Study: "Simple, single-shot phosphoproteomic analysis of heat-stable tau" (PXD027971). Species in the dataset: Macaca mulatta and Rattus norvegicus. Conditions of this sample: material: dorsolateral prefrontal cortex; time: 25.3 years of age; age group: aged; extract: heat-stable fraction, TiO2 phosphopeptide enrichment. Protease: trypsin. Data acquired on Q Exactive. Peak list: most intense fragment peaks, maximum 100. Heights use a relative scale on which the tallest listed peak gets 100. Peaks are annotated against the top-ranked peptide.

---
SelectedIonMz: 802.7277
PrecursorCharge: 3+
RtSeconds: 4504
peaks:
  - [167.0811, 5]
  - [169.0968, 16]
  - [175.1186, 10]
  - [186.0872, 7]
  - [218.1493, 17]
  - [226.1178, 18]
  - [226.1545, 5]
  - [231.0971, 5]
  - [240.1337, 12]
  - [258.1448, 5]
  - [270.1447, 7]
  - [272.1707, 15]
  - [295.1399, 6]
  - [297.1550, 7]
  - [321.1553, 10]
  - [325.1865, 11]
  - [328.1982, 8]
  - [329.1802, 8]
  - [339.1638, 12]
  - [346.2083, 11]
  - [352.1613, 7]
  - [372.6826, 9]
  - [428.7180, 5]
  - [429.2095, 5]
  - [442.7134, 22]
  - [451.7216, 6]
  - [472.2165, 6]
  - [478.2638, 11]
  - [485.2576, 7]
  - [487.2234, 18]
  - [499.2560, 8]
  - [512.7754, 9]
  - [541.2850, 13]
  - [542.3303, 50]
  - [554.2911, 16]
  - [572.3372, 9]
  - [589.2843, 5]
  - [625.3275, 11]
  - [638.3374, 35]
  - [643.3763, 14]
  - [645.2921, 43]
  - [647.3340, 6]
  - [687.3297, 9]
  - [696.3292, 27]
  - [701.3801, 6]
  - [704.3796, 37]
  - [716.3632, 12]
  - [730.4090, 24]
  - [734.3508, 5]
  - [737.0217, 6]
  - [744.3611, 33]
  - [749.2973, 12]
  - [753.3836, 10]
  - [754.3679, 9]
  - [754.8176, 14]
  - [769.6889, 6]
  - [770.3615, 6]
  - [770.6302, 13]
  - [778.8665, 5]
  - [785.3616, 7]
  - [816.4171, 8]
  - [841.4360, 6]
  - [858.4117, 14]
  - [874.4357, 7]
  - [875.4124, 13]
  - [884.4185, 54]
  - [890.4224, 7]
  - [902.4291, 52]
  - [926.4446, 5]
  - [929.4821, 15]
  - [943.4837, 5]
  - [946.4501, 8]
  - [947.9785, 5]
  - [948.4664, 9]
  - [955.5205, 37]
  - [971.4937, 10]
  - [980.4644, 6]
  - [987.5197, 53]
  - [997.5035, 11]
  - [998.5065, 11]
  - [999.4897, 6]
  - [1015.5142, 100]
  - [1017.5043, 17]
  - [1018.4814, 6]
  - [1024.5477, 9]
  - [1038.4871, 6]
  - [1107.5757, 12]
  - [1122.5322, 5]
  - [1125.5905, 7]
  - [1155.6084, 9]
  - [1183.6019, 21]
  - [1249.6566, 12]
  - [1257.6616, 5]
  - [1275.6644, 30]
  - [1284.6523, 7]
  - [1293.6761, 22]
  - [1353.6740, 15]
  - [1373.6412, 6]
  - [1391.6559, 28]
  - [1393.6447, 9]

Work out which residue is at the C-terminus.
Lysine, symbol K.

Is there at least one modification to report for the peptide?
Yes, modified as follows: phosphorylation on S15.

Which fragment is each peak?
int PA (169.10), y2 (218.15), int PQ (226.12), int SAV-H2O (240.13), int SAV (258.14), int PAT (270.14), int PVQ (325.19), y3-H2O (328.20), y3-NH3 (329.18), y3 (346.21), b8++ (372.68), b10-H2O++ (442.71), b10++ (451.72), y9++ (478.26), b5 (487.22), b11-H2O++ (499.26), y10-H3PO4++ (512.78), y5 (542.33), y6 (643.38), b7 (645.29), y13-H2O++ (687.33), y13++ (696.33), a8 (716.36), y7 (730.41), b8 (744.36), y8-NH3 (841.44), a10 (874.44), b10-H2O (884.42), b10 (902.43), y9 (955.52), a11 (987.52), b11-H2O (997.50), b11-H2O M+1 (998.51), b11 (1015.51), y10-H3PO4 (1024.55), y11-H3PO4 (1125.59), a13 (1155.61), b13 (1183.60), b14 (1284.65), y13-H3PO4 (1293.68), b15-H3PO4 (1353.67), y13-H2O (1373.64), y13 (1391.66)

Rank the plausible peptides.
1. SRGADSAVGTLPATS[Phospho]PQSTPVQAK [99%]

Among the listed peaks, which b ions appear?
b5, b7, b8, b10, b11, b13 and b14.